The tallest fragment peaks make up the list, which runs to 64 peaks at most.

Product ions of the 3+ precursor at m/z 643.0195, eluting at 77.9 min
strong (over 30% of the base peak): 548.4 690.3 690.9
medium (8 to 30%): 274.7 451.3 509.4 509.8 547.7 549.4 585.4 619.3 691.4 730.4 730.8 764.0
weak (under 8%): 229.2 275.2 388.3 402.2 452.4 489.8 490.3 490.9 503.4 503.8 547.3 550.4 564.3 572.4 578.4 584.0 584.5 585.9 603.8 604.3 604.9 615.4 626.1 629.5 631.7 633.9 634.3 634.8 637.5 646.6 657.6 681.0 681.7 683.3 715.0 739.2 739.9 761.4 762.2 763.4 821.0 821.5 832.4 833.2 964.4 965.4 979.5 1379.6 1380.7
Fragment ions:
mz,ion
451.3,y1+ +K[TMTpro]
548.4,y2+ +P
274.7,y2++
584.0,y5++ +ADK[TMTpro]
657.6,y6++ +F
715.0,y7++ +D
763.4,y8++ +P
509.8,y8+++
821.0,y9++ +D
547.7,y9+++
585.4,y10+++ +I
402.2,b3+ +[Acetyl]-MID
761.4,b6+ +PDF
832.4,b7+ +A
1379.6,b9+ +DK[TMTpro]
690.3,b9++
452.4,y1+ 13C
549.4,y2+ 13C
Rank 1: [Acetyl]-MIDPDFADK[TMTpro]PK[TMTpro]
Probability: 99%
PTMs: acetylation on the N-terminus, a TMTpro tag on K9 and a TMTpro tag on K11; Molecular formula: C75[13C]14H141N15[15N]4O25S; Precursor mass error: -2.6 ppm; Explained intensity: 48%; From protein: Isoform 3 of Cullin-4B (CUL4B, Q13620-3); Species: Homo sapiens; Order not shown by the fragments: D8-K9

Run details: Material from Homo sapiens was analysed. Conditions of this sample: material: cultured cells; mixed conditions: mesothelioma patient-derived cell lines 7T, 8T, 13T and healthy primary control cells. The protease used was trypsin. Acquired on Orbitrap Fusion Lumos with CID. Fragment masses are of low resolution, good to about 0.5 m/z.